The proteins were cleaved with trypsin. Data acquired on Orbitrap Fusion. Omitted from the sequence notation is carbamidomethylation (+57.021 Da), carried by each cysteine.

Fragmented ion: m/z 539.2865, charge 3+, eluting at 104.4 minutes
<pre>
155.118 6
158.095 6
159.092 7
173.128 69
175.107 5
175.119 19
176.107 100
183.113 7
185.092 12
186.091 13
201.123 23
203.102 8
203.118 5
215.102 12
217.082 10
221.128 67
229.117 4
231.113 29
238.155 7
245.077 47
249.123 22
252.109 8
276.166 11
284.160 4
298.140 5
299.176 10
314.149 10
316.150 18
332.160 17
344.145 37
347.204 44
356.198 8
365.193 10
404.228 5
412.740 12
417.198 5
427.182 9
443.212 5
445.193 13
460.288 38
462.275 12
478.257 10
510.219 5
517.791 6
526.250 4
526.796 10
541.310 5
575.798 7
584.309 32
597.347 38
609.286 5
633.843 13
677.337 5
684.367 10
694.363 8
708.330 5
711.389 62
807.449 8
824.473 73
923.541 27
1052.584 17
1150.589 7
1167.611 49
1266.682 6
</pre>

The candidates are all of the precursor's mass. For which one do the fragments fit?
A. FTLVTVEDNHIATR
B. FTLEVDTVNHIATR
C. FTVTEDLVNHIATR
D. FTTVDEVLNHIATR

Choose D, FTTVDEVLNHIATR. Matched b and y ions by option: 10 for A, 10 for B, 14 for C and 20 for D.

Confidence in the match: very high
Peak identities:
m/z 175.119: y1
m/z 276.166: y2
m/z 347.204: y3
m/z 460.288: y4
m/z 597.347: y5
m/z 299.176: y5^2+
m/z 711.389: y6
m/z 356.198: y6^2+
m/z 824.473: y7
m/z 412.740: y7^2+
m/z 923.541: y8
m/z 462.275: y8^2+
m/z 1052.584: y9
m/z 526.796: y9^2+
m/z 1167.611: y10
m/z 584.309: y10^2+
m/z 1266.682: y11
m/z 633.843: y11^2+
m/z 684.367: y12^2+
m/z 249.123: b2
m/z 158.095: y1-NH3
m/z 694.363: y6-NH3
m/z 807.449: y7-NH3
m/z 404.228: y7-NH3^2+
m/z 517.791: y9-H2O^2+
m/z 1150.589: y10-NH3
m/z 575.798: y10-NH3^2+
m/z 231.113: b2-H2O
m/z 332.160: b3-H2O
m/z 221.128: a2
m/z 173.128: internal TV-CO
m/z 175.107: internal TT-CO
m/z 183.113: internal TV-H2O
m/z 185.092: internal TT-H2O
m/z 201.123: internal TV
m/z 203.102: internal TT
m/z 215.102: internal VD
m/z 217.082: internal DE-CO
m/z 229.117: internal EV
m/z 245.077: internal DE
m/z 252.109: internal NH
m/z 298.140: internal TVD-H2O
m/z 316.150: internal TVD
m/z 344.145: internal VDE
m/z 365.193: internal LNH
m/z 417.198: internal TTVD
m/z 443.212: internal VDEV
m/z 445.193: internal TVDE